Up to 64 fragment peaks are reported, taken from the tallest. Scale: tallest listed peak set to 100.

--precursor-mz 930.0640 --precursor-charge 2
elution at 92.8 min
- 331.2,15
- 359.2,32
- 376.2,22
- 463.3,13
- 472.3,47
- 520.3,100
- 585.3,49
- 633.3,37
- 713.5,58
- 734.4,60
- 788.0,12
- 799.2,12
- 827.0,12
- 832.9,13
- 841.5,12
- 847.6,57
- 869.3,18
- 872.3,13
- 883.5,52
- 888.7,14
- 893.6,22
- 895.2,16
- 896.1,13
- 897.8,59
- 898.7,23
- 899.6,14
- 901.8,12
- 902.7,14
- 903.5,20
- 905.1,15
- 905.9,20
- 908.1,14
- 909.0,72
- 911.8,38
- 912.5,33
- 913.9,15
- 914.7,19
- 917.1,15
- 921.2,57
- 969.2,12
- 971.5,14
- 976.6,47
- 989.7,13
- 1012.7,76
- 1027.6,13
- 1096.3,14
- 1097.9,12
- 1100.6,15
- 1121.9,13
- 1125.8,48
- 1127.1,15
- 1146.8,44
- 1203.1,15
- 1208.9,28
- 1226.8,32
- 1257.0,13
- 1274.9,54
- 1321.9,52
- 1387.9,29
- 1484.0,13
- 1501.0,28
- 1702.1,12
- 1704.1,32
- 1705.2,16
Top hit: [TMT6plex]-ELIQK[Acetyl]ELTIGSK[TMT6plex] 99%
Molecular formula: C78[13C]8H149N17[15N]2O25 | Error: -2.5 ppm | Explained intensity: 53% | Backbone bonds with an ion: 11 of 11 | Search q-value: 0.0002 | From protein: Protein S100-A6 (S100A6, P06703) | Protein positions: 36-47 | Taxon: Homo sapiens | Measured neutral mass: 1858.113 Da | Residues whose order the peaks leave open: none
Peak identities:
* 331.2 = a1
* 359.2 = b1
* 463.3 = y2
* 472.3 = b2
* 520.3 = y3
* 585.3 = b3
* 713.5 = b4
* 734.4 = y5
* 847.6 = y6
* 883.5 = b5
* 921.2 = p-H2O(2+)
* 976.6 = y7
* 1012.7 = b6
* 1125.8 = b7
* 1146.8 = y8
* 1226.8 = b8
* 1274.9 = y9
* 1321.9 = b9-H2O
* 1387.9 = y10
* 1484.0 = b11
* 1501.0 = y11

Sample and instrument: The sample comes from Homo sapiens. Sample details: material: cells; health: high grade serous ovarian cancer; extract: acetyl-lysine peptide enrichment (acetylome); multiplexed conditions: cell line pairs (platinum-sensitive and resistant), carboplatin 8 h, 24 h or vehicle, plus bridge channel. Proteins were digested with trypsin. Tandem mass spectra were obtained on Orbitrap Fusion by means of CID fragmentation. Fragment tolerance: 0.5 m/z.